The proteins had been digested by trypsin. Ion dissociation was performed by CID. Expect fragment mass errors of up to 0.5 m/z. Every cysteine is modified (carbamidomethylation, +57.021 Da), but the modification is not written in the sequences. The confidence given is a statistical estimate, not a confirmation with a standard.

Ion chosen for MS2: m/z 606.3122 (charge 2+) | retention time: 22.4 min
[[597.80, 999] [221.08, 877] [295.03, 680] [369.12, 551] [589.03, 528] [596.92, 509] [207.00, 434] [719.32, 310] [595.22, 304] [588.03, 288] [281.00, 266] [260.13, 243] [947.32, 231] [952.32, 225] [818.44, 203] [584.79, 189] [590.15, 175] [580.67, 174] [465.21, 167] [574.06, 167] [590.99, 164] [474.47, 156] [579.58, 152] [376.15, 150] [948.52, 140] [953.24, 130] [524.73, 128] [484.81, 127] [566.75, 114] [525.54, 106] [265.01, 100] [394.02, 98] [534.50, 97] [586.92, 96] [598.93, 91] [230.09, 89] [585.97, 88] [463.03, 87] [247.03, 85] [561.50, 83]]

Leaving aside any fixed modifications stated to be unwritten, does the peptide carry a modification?
The answer is no.

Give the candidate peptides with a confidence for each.
YTEVSKDELK, probability 99%

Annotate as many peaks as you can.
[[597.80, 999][?] [221.08, 877][?] [295.03, 680][?] [369.12, 551][?] [589.03, 528][?] [596.92, 509][precursor-H2O 2+] [207.00, 434][?] [719.32, 310][y6] [595.22, 304][?] [588.03, 288][?] [281.00, 266][?] [260.13, 243][y2] [947.32, 231][y8] [952.32, 225][b8] [818.44, 203][y7] [584.79, 189][?] [590.15, 175][?] [580.67, 174][?] [465.21, 167][a4] [574.06, 167][?] [590.99, 164][?] [474.47, 156][y8 2+] [579.58, 152][?] [376.15, 150][b3-H2O] [948.52, 140][?] [953.24, 130][b8 M+1] [524.73, 128][?] [484.81, 127][?] [566.75, 114][?] [525.54, 106][?] [265.01, 100][b2] [394.02, 98][b3] [534.50, 97][?] [586.92, 96][?] [598.93, 91][?] [230.09, 89][?] [585.97, 88][?] [463.03, 87][?] [247.03, 85][b2-H2O] [561.50, 83][?]]